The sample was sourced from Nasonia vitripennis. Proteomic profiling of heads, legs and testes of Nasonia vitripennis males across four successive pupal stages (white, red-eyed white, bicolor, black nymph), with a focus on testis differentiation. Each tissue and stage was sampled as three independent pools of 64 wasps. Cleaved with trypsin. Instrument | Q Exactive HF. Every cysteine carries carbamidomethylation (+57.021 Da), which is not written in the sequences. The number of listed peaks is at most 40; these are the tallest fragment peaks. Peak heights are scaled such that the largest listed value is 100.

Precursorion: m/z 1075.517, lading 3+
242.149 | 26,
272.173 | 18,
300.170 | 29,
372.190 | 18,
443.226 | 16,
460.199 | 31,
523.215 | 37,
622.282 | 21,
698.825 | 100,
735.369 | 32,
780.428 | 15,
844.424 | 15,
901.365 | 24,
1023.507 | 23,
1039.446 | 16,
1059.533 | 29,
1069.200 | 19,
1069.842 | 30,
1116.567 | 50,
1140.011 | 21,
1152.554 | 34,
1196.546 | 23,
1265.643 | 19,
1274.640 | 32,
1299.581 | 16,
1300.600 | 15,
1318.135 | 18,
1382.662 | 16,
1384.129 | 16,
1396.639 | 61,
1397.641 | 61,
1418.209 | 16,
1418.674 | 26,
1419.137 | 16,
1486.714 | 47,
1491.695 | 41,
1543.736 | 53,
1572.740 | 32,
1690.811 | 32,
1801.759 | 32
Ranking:
* QIFAEYQNITGHDIEQAIENEFSGDVKK as its M+1 isotope, probability 40%
* Q(+0.98)IFAEYQNITGHDIEQAIENEFSGDVKK, probability 35%
* QIFAEYQN(+0.98)ITGHDIEQAIENEFSGDVKK, probability 5%
Neutral mass: 3223.529 Da (M+1 peak)
Explained peaks for the leading candidate: 242.149 b(2); 372.190 b(3)-17; 443.226 b(4)-17; 780.428 y(7); 1023.507 y(9); 1069.200 precursor-18^3; 1152.554 y(10); 1265.643 y(11); 1318.135 y(23)^2; 1382.662 y(24)^2; 1491.695 y(26)^2